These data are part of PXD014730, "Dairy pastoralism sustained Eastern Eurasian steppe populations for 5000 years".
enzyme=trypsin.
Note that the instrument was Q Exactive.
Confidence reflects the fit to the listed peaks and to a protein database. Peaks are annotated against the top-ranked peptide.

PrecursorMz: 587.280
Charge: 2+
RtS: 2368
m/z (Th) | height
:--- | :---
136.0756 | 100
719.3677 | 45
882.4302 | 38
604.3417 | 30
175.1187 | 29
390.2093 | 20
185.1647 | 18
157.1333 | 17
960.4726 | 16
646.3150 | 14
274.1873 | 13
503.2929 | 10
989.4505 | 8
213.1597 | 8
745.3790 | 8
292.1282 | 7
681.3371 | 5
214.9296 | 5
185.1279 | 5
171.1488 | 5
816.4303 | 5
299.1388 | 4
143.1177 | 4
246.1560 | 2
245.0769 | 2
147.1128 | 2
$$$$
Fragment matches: [(175.1187, "y1"), (246.1560, "y2"), (390.2093, "y4"), (503.2929, "y5"), (604.3417, "y6"), (719.3677, "y7"), (882.4302, "y8"), (292.1282, "b3"), (136.0756, "immonium Y")]
Putative peptide: AGYYDTIGSAR, probability 0.99
Formula: C51H76N14O18 | Monoisotopic mass: 1172.5462 Da | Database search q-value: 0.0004 | Measured neutral mass: 1172.545 Da | Residues whose order the peaks leave open: A1-Y3, G8-S9